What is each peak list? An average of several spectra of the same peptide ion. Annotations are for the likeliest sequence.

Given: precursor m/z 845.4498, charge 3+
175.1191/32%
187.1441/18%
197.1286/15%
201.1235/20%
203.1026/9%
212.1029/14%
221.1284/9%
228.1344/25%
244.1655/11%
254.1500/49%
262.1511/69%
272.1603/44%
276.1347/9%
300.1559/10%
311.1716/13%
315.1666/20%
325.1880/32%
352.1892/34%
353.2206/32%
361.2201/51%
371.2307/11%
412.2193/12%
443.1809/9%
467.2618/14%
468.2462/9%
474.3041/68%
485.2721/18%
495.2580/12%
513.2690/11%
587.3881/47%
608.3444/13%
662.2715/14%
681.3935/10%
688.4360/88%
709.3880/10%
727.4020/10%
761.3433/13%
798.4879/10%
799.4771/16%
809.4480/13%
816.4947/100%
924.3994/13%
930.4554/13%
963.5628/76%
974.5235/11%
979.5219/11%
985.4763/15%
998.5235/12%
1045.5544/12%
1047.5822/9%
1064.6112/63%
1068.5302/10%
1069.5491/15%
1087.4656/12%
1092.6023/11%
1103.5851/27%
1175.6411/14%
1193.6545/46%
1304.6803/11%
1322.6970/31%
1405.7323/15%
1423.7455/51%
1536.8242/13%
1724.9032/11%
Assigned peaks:
- y1 +R, 175.1191
- y2 +S, 262.1511
- y3 +V, 361.2201
- y4 +L, 474.3041
- y5 +L, 587.3881
- y6 +T, 688.4360
- y7 +Q, 816.4947
- y8 +F, 963.5628
- y9 +T, 1064.6112
- y10 +E, 1193.6545
- y11 +E, 1322.6970
- y12 +T, 1423.7455
- y13 +I, 1536.8242
- y15 +ST, 1724.9032
- b3 +GIT, 272.1603
- b4 +V, 371.2307
- b10, 998.5235
- y7-H2O, 798.4879
- y9-NH3, 1047.5822
- y10-H2O, 1175.6411
- y11-H2O, 1304.6803
- y12-H2O, 1405.7323
- b3-H2O, 254.1500
- b4-H2O, 353.2206
- b5-H2O, 468.2462
- a3, 244.1655
- int PV, 197.1286
- int TV, 201.1235
- int VQ, 228.1344
- int FQ, 276.1347
- int VQS, 315.1666
- int PVQ, 325.1880
- int PVQS, 412.2193
- int PVQST, 513.2690
Proposed sequence: GITVN[+0.9840]PVQSTITEETFQTLLVSR
Estimated probability: 0.85
Competing matches: GITVNPVQ[+0.9840]STITEETFQTLLVSR (0.10)
PTMs: deamidation on N5 | Elemental formula: C111H184N28O39 | Calculated monoisotopic mass: 2533.3275 Da | Share of listed intensity explained: 73% | Backbone bonds with an ion: 16 of 22 | Taxon: Escherichia coli | Order not shown by the fragments: G1-T3, N5-Q8, S9-T10

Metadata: The sample originates from Escherichia coli. For these spectra the fragmentation method was HCD.